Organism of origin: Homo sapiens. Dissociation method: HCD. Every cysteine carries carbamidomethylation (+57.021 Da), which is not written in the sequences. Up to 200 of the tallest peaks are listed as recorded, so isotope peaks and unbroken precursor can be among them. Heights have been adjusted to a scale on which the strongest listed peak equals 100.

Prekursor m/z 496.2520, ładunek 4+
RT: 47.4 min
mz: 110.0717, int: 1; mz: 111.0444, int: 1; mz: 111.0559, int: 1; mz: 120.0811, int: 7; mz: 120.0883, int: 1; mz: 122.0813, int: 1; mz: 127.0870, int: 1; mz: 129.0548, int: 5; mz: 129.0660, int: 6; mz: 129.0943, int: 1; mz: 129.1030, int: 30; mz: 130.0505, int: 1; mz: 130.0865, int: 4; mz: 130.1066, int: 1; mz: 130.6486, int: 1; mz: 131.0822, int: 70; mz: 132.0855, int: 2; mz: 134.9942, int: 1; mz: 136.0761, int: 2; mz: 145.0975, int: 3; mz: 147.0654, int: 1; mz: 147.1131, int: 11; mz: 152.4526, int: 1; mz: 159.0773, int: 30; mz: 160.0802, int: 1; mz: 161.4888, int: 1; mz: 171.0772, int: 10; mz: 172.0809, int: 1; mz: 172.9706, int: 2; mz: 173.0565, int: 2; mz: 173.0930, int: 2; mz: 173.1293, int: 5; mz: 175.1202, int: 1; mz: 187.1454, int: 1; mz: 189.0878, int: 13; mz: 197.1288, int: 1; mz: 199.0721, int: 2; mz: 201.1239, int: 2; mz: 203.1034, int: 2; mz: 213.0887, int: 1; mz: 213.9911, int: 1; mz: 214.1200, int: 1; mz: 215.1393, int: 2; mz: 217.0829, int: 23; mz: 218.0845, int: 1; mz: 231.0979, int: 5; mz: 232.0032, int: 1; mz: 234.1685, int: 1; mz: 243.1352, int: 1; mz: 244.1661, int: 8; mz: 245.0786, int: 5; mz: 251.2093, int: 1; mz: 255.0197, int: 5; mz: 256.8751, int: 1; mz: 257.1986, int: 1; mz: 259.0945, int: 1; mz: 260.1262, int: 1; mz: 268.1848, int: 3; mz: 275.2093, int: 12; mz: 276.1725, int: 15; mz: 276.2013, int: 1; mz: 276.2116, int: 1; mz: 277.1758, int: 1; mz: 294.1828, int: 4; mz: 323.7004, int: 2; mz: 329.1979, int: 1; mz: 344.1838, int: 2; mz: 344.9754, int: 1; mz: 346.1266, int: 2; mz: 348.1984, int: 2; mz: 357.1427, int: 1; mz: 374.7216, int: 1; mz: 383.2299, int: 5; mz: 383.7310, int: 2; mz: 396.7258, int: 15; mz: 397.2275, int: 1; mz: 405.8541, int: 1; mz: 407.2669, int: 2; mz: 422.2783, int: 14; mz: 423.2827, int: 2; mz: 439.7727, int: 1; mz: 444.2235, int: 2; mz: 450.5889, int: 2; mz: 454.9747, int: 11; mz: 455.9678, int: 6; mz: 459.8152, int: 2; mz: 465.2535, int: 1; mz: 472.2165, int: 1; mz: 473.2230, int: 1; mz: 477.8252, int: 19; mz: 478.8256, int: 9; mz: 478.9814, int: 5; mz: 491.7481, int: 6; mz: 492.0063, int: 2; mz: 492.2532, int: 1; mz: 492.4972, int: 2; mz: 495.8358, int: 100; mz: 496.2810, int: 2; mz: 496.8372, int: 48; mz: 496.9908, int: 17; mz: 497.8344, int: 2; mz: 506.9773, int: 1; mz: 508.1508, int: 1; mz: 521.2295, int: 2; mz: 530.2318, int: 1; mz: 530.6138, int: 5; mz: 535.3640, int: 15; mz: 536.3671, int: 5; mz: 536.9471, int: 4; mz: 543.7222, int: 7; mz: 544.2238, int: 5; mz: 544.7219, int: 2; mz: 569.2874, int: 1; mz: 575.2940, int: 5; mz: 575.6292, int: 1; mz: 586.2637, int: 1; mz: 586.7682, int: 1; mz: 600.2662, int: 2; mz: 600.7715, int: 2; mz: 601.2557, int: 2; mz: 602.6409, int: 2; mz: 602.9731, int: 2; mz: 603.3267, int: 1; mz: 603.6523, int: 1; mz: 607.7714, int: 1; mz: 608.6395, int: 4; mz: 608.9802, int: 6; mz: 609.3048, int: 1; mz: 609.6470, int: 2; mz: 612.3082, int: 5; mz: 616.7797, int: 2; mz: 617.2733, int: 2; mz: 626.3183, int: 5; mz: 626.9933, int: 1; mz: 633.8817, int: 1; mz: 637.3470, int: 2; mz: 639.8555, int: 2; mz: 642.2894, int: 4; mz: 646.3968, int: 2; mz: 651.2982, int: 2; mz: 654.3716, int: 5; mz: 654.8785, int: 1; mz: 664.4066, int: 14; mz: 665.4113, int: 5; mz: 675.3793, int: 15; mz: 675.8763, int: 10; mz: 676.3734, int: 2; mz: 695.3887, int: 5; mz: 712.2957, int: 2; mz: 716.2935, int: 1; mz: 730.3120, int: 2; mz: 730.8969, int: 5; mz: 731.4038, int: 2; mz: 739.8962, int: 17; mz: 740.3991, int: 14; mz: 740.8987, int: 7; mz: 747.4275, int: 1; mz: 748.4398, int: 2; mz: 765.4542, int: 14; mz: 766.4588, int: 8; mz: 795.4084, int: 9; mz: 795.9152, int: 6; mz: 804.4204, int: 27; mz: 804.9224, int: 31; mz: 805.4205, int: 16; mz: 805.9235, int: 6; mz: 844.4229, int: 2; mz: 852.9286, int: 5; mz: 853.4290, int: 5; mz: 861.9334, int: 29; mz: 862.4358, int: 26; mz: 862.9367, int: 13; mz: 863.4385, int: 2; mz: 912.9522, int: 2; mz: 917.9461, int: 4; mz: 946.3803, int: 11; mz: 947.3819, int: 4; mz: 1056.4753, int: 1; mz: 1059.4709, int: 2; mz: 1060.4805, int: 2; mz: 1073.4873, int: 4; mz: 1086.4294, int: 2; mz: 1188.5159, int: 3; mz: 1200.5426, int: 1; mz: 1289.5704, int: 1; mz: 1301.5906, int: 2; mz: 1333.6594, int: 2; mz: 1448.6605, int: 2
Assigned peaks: 147.1131 y1 +K, 275.2093 y2 +K, 422.2783 y3 +F, 535.3640 y4 +I, 268.1848 y4^2, 664.4066 y5 +E, 765.4542 y6 +T, 383.2299 y6^2, 439.7727 y7^2 +L, 639.8555 y10^2 +RDE, 675.3793 y11^2 +A, 450.5889 y11^3, 739.8962 y12^2 +E, 804.4204 y13^2 +E, 861.9334 y14^2 +D, 608.6395 y15^3 +T, 159.0773 b2 +SA, 260.1262 b3 +T, 129.1030 y1-H2O, 130.0865 y1-NH3, 257.1986 y2-H2O, 646.3968 y5-H2O, 323.7004 y5-H2O^2, 374.7216 y6-NH3^2, 730.8969 y12-H2O^2, 795.4084 y13-H2O^2, 852.9286 y14-H2O^2, 357.1427 b4-H2O, 1086.4294 b10-H2O, 543.7222 b10-H2O^2, 600.2662 b11-H2O^2, 131.0822 a2, 491.7481 prec-H2O^4, 145.0975 internal AT-CO, 173.0930 internal AT, 187.1454 internal LT-CO, 189.0878 internal TD-CO, 197.1288 internal LT-H2O, 199.0721 internal TD-H2O, 203.1034 internal TE-CO, 213.0887 internal TE-H2O, 215.1393 internal LT, 217.0829 internal TD, 231.0979 internal TE, 243.1352 internal EL, 245.0786 internal DE, 259.0945 internal EE, 276.1725 internal FK, 344.1838 internal ELT, 346.1266 internal TDE, 472.2165 internal EARD, 473.2230 internal ELTE, 120.0811 imm F, 130.1066 y1-H2O iso1, 132.0855 a2 iso1, 160.0802 b2 iso1, 218.0845 internal TD iso1, 276.2116 y2 iso1, 277.1758 internal FK iso1, 383.7310 y6^2 iso1, 423.2827 y3 iso1, 536.3671 y4 iso1, 544.2238 b10-H2O^2 iso1, 544.7219 b10-H2O^2 iso2, 600.7715 b11-H2O^2 iso1, 665.4113 y5 iso1, 675.8763 y11^2 iso1, 676.3734 y11^2 iso2, 731.4038 y12-H2O^2 iso1, 740.3991 y12^2 iso1, 740.8987 y12^2 iso2, 766.4588 y6 iso1, 795.9152 y13-H2O^2 iso1, 804.9224 y13^2 iso1, 805.4205 y13^2 iso2, 805.9235 y13^2 iso3, 853.4290 y14-H2O^2 iso1, 862.4358 y14^2 iso1, 862.9367 y14^2 iso2, 863.4385 y14^2 iso3
Match: SATDEEARDELTEIFKK (high)
Precursor mass error: +7.5 ppm; Intensity explained: 58%; Organism: Homo sapiens; Precursor neutral mass: 1980.979 Da